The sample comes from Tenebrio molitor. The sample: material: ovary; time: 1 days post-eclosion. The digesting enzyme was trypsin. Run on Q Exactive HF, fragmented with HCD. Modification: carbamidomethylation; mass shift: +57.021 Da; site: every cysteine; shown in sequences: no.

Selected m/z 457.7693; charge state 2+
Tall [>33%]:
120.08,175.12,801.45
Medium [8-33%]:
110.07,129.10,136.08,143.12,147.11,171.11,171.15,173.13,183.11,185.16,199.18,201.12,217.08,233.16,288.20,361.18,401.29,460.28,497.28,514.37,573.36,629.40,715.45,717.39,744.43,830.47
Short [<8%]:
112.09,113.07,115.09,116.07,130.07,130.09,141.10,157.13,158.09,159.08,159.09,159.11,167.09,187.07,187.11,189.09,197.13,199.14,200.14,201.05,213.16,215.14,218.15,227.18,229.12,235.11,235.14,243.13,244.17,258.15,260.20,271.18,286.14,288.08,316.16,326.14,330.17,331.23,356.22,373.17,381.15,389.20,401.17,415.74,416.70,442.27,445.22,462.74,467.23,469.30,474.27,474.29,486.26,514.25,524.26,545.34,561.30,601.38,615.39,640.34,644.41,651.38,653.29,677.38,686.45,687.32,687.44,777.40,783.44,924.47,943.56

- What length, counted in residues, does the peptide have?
  8 residues long.

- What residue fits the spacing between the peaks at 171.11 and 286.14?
  The spacing of 115.03 matches aspartate (D), whose residue mass is 115.03.

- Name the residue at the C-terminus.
  R (arginine).

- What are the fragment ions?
  m/z 112.09: imm. R-NH3
m/z 143.12: a2
m/z 158.09: y1-NH3
m/z 171.11: b2
m/z 175.12: y1
m/z 258.15: a3
m/z 271.18: y2-NH3
m/z 286.14: b3
m/z 288.08: internal-GDD
m/z 288.20: y2
m/z 373.17: a4
m/z 401.17: b4
m/z 401.29: y3
m/z 486.26: a5
m/z 514.25: b5
m/z 514.37: y4
m/z 629.40: y5
m/z 744.43: y6
m/z 783.44: y7-H2O
m/z 801.45: y7

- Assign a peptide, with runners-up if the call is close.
  IGDDLIIR (prob. 99%)
Probable second peptide in the scan: IVSEILGDEKLR (3+), giving b2 213.16, y4 545.34, y6 717.39, y7 830.47, y8 943.56